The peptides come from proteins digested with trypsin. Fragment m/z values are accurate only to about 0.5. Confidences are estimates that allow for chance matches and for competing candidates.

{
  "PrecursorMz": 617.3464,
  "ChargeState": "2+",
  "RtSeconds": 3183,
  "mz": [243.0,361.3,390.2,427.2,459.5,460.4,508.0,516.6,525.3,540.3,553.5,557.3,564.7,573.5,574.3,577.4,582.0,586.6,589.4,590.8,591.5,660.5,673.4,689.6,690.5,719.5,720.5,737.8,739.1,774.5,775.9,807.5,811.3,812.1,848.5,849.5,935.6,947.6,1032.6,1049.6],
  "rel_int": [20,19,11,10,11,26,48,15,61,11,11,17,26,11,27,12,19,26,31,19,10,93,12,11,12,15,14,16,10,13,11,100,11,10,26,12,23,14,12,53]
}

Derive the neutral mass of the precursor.
1232.678 Da, the result of (m/z minus 1.00728) times 2.

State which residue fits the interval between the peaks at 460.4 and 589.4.
A difference of 129.0 is observed; it matches glutamate (E), residue mass 129.0.

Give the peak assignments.
y3 +LTK at 361.3 | y4 +V at 460.4 | y5 +E at 589.4 | y6 +A at 660.5 | y7 +F at 807.5 | y8 +Q at 935.6 | y9 +N at 1049.6 | y9 2+ at 525.3 | y10 2+ +I at 582.0 | b4 at 427.2 | b5 +F at 574.3 | b7 +AE at 774.5 | y9-NH3 at 1032.6 | b5-NH3 at 557.3

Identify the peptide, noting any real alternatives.
#1 AINQFAEVLTK, 0.99

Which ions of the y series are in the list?
y3, y4, y5, y6, y7, y8, y9 and y10.

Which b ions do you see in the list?
b4, b5 and b7.